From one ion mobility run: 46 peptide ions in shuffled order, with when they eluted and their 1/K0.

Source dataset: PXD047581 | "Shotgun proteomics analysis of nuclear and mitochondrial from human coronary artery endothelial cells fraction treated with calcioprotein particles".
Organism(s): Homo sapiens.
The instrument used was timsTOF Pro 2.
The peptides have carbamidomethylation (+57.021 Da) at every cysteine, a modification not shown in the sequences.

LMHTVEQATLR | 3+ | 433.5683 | 14.5 min | 0.771
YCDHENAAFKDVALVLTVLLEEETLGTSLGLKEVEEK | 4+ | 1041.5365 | 54.2 min | 1.205
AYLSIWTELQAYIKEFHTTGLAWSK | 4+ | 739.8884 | 52.4 min | 0.921
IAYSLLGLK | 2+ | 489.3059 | 35.7 min | 0.833
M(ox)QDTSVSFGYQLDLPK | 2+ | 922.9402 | 39.1 min | 1.110
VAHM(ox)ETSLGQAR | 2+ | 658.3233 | 8.0 min | 0.929
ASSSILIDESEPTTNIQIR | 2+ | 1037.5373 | 36.2 min | 1.169
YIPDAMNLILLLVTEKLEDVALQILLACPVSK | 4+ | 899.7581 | 54.7 min | 1.123
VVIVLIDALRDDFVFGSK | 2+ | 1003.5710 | 51.6 min | 1.256
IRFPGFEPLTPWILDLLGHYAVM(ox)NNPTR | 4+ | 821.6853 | 53.2 min | 1.029
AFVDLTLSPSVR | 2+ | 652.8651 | 38.7 min | 0.943
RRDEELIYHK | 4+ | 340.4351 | 8.2 min | 0.676
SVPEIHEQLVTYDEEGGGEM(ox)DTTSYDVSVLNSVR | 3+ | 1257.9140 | 40.7 min | 1.120
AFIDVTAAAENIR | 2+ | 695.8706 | 37.2 min | 0.940
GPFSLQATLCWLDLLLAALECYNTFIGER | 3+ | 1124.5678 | 54.7 min | 1.269
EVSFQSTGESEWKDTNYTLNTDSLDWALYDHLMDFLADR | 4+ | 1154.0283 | 52.8 min | 1.049
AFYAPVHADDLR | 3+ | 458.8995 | 23.1 min | 0.843
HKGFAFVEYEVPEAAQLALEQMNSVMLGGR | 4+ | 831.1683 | 52.0 min | 1.072
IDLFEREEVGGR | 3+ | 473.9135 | 24.4 min | 0.784
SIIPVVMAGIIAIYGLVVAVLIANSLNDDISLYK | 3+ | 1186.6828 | 55.2 min | 1.353
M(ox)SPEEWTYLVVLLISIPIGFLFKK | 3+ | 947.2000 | 54.7 min | 1.147
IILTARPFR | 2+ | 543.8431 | 22.4 min | 0.894
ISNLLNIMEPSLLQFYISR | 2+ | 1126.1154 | 53.2 min | 1.282
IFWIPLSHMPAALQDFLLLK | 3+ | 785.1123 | 53.8 min | 1.048
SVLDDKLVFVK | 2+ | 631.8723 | 32.6 min | 0.959
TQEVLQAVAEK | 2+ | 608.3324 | 18.7 min | 0.904
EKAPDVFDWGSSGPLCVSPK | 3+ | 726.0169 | 40.4 min | 0.852
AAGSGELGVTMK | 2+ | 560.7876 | 16.2 min | 0.878
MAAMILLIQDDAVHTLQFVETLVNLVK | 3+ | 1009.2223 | 54.7 min | 1.244
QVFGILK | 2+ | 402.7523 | 27.4 min | 0.768
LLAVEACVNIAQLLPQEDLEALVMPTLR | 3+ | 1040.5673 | 54.0 min | 1.229
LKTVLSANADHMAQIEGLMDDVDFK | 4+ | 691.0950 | 43.8 min | 0.827
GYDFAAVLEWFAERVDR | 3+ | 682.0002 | 53.0 min | 0.904
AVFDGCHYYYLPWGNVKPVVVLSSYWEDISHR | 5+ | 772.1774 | 51.2 min | 1.028
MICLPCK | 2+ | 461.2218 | 19.3 min | 0.791
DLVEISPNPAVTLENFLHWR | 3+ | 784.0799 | 52.9 min | 1.043
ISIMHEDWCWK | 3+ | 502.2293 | 33.5 min | 0.739
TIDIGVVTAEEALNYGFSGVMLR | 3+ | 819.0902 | 52.6 min | 1.081
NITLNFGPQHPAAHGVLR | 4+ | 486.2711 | 26.5 min | 0.815
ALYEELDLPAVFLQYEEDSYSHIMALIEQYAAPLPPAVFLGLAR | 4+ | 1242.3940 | 54.6 min | 1.215
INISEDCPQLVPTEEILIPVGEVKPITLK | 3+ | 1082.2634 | 50.0 min | 1.077
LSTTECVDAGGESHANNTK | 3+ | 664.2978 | 9.6 min | 0.903
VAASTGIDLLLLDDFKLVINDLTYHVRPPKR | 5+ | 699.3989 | 53.0 min | 0.932
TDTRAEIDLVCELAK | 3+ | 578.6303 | 36.4 min | 0.808
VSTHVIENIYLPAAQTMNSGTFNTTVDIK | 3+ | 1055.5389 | 43.3 min | 1.076
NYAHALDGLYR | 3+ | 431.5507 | 22.1 min | 0.745